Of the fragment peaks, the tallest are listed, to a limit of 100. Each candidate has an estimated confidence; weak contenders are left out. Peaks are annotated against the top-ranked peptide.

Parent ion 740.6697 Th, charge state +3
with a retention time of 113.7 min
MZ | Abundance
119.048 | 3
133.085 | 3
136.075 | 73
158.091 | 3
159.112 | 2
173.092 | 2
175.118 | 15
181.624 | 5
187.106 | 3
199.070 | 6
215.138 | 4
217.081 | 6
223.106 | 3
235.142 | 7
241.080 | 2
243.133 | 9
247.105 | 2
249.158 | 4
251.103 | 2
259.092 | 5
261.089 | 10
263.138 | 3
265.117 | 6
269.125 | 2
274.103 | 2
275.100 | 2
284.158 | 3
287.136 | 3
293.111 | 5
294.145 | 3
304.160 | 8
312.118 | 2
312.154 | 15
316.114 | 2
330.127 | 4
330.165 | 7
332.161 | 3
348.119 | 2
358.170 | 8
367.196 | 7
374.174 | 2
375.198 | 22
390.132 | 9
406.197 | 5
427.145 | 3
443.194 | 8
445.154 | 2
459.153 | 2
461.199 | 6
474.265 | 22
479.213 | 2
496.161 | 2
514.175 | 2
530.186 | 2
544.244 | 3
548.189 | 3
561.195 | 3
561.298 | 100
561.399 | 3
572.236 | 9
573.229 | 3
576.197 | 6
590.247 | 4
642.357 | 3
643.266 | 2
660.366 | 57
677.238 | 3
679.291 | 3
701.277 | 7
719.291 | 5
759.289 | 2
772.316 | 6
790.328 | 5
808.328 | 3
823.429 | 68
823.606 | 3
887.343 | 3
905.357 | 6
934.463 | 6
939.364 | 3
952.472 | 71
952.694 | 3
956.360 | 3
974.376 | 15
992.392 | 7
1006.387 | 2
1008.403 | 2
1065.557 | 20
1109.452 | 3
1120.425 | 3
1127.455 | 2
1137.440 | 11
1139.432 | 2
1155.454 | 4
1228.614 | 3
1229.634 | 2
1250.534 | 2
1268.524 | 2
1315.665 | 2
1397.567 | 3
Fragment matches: 175.12 y1, 304.16 y2, 375.20 y3, 474.27 y4, 561.30 y5, 660.37 y6, 823.43 y7, 952.47 y8, 1065.56 y9, 1228.61 y10, 1315.67 y11, 217.08 b2, 330.17 b3, 461.20 b4, 590.25 b5, 719.29 b6, 790.33 b7, 905.36 b8, 992.39 b9, 1155.45 b10, 1268.52 b11, 1397.57 b12, 158.09 y1-NH3, 287.14 y2-NH3, 358.17 y3-NH3, 642.36 y6-H2O, 934.46 y8-H2O, 199.07 b2-H2O, 312.15 b3-H2O, 443.19 b4-H2O, 572.24 b5-H2O, 701.28 b6-H2O, 772.32 b7-H2O, 887.34 b8-H2O, 974.38 b9-H2O, 1137.44 b10-H2O, 1250.53 b11-H2O, 1127.46 a10, 159.11 internal VS-CO, 187.11 internal VS, 215.14 internal IE-CO, 223.11 internal SY-CO, 235.14 internal YV-CO, 241.08 internal EE-H2O, 243.13 internal IE, 251.10 internal SY, 259.09 internal EE, 261.09 internal ME, 263.14 internal YV, 265.12 internal EY-CO, 274.10 internal ADS, 275.10 internal EY-H2O, 293.11 internal EY, 312.12 internal EEA-H2O, 316.11 internal EAD, 330.13 internal EEA, 332.16 internal SIM, 374.17 internal IME, 390.13 internal MEE, 406.20 internal YIE, 445.15 internal EEAD, 479.21 internal DSYI, 136.08 immonium Y
Ranking:
* ESIMEEADSYIEYVSVAER (0.99)
Modifications: none
Calculated monoisotopic mass: 2218.9940 Da
Share of listed intensity explained: 87%
Bonds covered: 17 of 18
From protein: DEAD-box ATP-dependent RNA helicase 35 (RH35, Q9LU46)
Protein's organism: Arabidopsis thaliana

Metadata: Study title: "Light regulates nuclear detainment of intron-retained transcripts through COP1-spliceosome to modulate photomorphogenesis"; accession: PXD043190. Source organism: Arabidopsis thaliana. Sample details: genotype: DCS2 overexpression (YFP tag); treatment: immunoprecipitation bait DCS2 (YFP tag). The protein sample was treated with trypsin for digestion. Tandem mass spectra were obtained on Orbitrap Fusion by means of HCD fragmentation.